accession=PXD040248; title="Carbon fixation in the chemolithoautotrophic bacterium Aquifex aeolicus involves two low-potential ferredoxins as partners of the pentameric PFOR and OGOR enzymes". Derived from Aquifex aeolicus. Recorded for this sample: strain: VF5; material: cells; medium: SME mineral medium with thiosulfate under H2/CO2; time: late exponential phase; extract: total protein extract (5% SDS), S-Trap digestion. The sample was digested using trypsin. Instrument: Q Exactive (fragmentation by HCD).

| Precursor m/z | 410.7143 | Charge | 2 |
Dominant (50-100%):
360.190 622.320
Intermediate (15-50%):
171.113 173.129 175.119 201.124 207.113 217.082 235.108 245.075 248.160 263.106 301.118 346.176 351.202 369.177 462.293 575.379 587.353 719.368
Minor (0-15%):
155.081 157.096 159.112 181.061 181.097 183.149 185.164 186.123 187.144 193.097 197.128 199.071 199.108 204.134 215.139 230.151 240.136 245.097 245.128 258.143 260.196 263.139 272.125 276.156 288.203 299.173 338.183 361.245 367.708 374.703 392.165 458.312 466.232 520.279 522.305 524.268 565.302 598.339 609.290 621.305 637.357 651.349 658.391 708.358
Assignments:
171.11,a2+
181.10,b2-H2O+
186.12,y2-H2O+
199.11,b2+
204.13,y2+
272.13,internal GVD
351.20,y3+
360.19,y7++
369.18,internal PGVD
466.23,y4+
565.30,y5+
622.32,y6+
719.37,y7+
First choice: TPGVDFGK - 99%
Modified residues: none | Molecular formula: C37H57N9O12 | Error: +1.7 ppm | Organism: Aquifex aeolicus | Cleavage: one end was not made by the enzyme